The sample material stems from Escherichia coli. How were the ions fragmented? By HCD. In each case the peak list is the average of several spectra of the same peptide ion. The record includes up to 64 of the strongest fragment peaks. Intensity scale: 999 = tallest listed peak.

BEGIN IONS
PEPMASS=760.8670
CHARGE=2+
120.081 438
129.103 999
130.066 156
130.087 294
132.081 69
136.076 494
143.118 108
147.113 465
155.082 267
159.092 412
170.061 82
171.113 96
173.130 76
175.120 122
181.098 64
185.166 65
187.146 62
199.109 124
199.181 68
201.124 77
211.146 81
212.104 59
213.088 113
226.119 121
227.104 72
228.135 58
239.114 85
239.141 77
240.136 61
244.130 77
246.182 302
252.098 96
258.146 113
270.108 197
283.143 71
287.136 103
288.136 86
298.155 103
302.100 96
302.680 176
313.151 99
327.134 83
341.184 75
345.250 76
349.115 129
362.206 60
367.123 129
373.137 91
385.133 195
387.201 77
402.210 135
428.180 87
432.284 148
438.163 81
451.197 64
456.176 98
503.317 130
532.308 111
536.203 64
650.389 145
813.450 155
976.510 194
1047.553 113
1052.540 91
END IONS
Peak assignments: 147.113 = y1 +K, 246.182 = y2 +V, 345.250 = y3 +V, 432.284 = y4 +S, 503.317 = y5 +A, 650.389 = y6 +F, 813.450 = y7 +Y, 976.510 = y8 +Y, 1047.553 = y9 +A, 129.103 = y1-H2O, 130.087 = y1-NH3, 270.108 = b2-H2O, 385.133 = b3-H2O, 456.176 = b4-H2O, 240.136 = int(ASV-H2O), 258.146 = int(ASV), 120.081 = imm. F, 136.076 = imm. Y
Candidate peptides:
1) KD[+43.9898]DAAYYFASVVK, high
Calculated mass: 1519.7195 Da
Matched intensity: 50%
Backbone bonds with an ion: 9 of 12
Protein's organism: Escherichia coli
Residues whose order the peaks leave open: K1-A4